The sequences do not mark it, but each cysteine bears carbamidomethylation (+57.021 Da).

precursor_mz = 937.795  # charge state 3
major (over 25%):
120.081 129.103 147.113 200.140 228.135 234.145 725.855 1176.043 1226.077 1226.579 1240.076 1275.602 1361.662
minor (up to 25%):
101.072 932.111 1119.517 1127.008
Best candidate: NIMEVLRGDFADAGNRDNTFNQVSK
ID confidence: 90%
Alternative assignments: nothing close
Mods: none
Theoretical neutral mass: 2810.3406 Da
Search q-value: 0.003
Protein: Fibrinogen alpha chain (FGA, A0A3Q2HTG2)
Residues: 105-129
Taxon: Equus caballus
Peaks accounted for:
  234.145 y2
  200.140 a2
  129.103 y1-H2O
  228.135 b2
  147.113 y1
  120.081 imm F
  1361.662 b12
  1176.043 b21++
  725.855 y13++
  1240.076 b22++
  932.111 p-NH3+++
  101.072 imm Q

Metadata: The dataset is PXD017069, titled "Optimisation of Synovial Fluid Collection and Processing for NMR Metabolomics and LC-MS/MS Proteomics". The biological source of the sample is Equus caballus. Recorded for this sample: material: synovial fluid; digestion: Lys-C then trypsin. Proteins were subjected to digestion with trypsin. Instrument = Q Exactive.